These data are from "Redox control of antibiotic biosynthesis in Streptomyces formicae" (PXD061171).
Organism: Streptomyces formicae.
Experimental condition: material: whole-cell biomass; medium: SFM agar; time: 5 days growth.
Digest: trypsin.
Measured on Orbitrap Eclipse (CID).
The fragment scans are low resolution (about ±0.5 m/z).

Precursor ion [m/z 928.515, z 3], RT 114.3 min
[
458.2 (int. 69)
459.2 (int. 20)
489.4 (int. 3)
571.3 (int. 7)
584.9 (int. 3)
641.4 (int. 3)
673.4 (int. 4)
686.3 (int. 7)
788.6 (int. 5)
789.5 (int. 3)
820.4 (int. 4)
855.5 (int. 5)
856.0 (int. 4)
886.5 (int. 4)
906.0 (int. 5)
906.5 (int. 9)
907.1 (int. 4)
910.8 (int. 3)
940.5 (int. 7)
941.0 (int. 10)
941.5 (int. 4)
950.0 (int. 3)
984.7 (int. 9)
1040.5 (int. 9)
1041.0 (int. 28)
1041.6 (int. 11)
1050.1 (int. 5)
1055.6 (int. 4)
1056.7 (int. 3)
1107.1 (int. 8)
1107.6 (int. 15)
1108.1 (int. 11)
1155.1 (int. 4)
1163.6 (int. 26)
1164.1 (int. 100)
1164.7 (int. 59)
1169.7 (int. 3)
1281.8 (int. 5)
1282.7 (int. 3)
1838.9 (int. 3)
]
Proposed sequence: [TMTpro]-ALLADPAVLILDEATSSLDIPGER [90%]
Chemical formula: C117[13C]7H208N28[15N]2O41 | Matched intensity: 59% | Cleavages seen: 12 of 23 | Stretches of unproven order: A1-L2, L3-A4, P6-V8, L11-A14, S17-L18, P21-R24
Identified fragments: 458.2 is y4, 571.3 is y5, 686.3 is y6, 886.5 is y8, 489.4 is b2, 673.4 is b4, 788.6 is b5, 1055.6 is b8, 584.9 is b9^2, 1281.8 is b10, 641.4 is b10^2, 855.5 is b14^2, 906.5 is b15^2, 1050.1 is b18^2, 1107.6 is b19^2, 1164.1 is b20^2, 940.5 is b16-H2O^2, 1040.5 is b18-H2O^2, 459.2 is y4+i, 789.5 is b5+i, 1056.7 is b8+i, 1282.7 is b10+i